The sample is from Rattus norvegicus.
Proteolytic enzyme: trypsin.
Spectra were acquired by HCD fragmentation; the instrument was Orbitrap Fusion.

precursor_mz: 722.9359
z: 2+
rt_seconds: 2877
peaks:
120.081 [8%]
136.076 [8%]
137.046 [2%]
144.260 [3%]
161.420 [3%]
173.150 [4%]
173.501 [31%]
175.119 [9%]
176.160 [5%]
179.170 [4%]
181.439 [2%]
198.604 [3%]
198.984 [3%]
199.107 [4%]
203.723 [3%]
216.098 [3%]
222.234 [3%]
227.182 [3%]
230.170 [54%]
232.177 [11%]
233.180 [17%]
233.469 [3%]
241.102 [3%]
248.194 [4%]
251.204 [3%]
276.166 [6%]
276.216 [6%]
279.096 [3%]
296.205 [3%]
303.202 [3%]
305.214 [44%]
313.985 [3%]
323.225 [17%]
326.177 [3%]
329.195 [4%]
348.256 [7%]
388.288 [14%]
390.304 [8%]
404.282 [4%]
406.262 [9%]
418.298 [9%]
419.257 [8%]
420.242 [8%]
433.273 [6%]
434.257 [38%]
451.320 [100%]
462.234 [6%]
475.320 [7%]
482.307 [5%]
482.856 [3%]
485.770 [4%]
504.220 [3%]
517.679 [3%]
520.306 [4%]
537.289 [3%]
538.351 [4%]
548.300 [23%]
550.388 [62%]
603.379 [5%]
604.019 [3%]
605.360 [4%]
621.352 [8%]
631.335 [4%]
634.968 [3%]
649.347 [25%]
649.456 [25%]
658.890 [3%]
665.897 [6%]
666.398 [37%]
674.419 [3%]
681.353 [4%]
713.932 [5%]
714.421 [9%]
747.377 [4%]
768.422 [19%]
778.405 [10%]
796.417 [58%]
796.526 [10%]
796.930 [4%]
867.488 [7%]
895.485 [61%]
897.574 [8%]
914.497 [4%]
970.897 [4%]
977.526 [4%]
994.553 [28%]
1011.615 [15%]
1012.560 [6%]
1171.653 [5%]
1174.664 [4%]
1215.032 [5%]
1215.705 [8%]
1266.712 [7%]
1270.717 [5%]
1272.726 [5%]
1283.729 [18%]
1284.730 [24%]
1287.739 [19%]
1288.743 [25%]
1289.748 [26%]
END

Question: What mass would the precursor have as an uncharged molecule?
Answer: 1443.857 Da, where the mass equals 2 times (m/z − 1.00728).

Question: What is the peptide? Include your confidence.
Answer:
1) (+304.21)-ENTFVVK(+304.21) (99%)

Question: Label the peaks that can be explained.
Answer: 451.32 y1 | 550.39 y2 | 895.49 b5 | 796.42 b4 | 305.21 tag ion | 434.26 b1 | 994.55 b6 | 649.46 y3 | 649.35 b3 | 548.30 b2 | 768.42 a4 | 1011.62 y6 | 778.41 b4-H2O | 796.53 y4 | 714.42 p-NH3++ | 406.26 a1 | 120.08 imm. F | 897.57 y5 | 621.35 a3 | 867.49 a5 | 462.23 NTFV internal | 713.93 p-H2O++ | 520.31 a2 | 631.34 b3-H2O | 977.53 b6-NH3 | 216.10 NT internal

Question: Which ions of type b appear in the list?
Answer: b1, b2, b3, b4, b5 and b6.

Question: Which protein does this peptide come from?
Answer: SH2B adapter protein 1 (Sh2b1, Q62985), residues 341 to 347; number of other genes with the same peptide: 1.

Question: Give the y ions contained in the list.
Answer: y1, y2, y3, y4, y5 and y6.